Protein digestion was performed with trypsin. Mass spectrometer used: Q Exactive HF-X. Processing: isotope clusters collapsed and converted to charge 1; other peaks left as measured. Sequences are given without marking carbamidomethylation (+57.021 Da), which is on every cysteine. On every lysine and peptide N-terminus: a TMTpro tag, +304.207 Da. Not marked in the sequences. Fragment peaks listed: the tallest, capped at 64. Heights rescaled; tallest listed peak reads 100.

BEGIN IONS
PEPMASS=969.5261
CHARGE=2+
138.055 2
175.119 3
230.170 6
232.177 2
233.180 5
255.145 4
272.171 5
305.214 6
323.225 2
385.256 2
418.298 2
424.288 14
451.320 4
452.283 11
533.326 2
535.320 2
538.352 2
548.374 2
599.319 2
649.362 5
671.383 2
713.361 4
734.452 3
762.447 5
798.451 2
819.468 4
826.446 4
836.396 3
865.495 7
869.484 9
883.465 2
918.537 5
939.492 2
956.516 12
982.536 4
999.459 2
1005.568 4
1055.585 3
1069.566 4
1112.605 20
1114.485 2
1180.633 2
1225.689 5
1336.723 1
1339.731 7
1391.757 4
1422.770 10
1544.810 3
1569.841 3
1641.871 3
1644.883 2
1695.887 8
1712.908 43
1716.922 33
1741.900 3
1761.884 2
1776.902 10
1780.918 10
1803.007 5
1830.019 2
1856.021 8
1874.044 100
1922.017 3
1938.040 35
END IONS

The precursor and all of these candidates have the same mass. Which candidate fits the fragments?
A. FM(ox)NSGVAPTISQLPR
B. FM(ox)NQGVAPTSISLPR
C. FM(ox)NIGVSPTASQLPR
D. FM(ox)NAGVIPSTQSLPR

Pick C, FM(ox)NIGVSPTASQLPR. Matched ions (b and y): 8 for A, 8 for B, 17 for C and 8 for D.

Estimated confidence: almost certain
Peaks accounted for: 1938.040 is prec, 1112.605 is y11, 424.288 is a1, 956.516 is y9, 452.283 is b1, 1422.770 is y14-CH4SO, 869.484 is y8, 1339.731 is y13, 305.214 is tag ion, 918.537 is b6-CH4SO, 649.362 is b3-CH4SO, 272.171 is y2, 1225.689 is y12, 762.447 is b4-CH4SO, 713.361 is b3, 826.446 is b4, 255.145 is y2-NH3, 1069.566 is b7, 819.468 is b5-CH4SO, 982.536 is b6, 1005.568 is b7-CH4SO, 175.119 is y1, 1055.585 is y10, 535.320 is b2-CH4SO, 798.451 is a4, 883.465 is b5, 671.383 is y6, 599.319 is b2, 385.256 is y3, 939.492 is y9-NH3